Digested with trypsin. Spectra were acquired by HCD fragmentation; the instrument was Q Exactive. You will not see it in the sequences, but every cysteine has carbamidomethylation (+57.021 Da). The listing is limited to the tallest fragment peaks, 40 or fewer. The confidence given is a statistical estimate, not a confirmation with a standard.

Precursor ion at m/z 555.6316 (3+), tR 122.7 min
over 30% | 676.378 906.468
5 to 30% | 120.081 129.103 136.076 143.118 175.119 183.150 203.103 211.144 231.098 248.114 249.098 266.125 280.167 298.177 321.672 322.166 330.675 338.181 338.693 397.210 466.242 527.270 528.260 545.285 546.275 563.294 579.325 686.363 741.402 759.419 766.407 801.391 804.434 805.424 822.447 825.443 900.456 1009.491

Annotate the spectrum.
676.378 -> y5, 906.468 -> y7, 338.693 -> y5++, 183.150 -> int. PI-CO, 545.285 -> b5-H2O, 563.294 -> b5, 579.325 -> y4, 805.424 -> y6, 466.242 -> y3, 321.672 -> b6-H2O++, 175.119 -> y1, 249.098 -> b2-NH3, 211.144 -> int. PI, 759.419 -> b7, 338.181 -> y2, 330.675 -> b6++, 266.125 -> b2, 248.114 -> b2-H2O, 322.166 -> b6-NH3++, 231.098 -> int. TE, 298.177 -> int. PIS, 203.103 -> int. TE-CO, 280.167 -> int. PIS-H2O, 136.076 -> imm. Y, 741.402 -> b7-H2O

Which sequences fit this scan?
{"QHPISPVTEPLQYR": "99%"}

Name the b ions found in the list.
b2, b5, b6 and b7.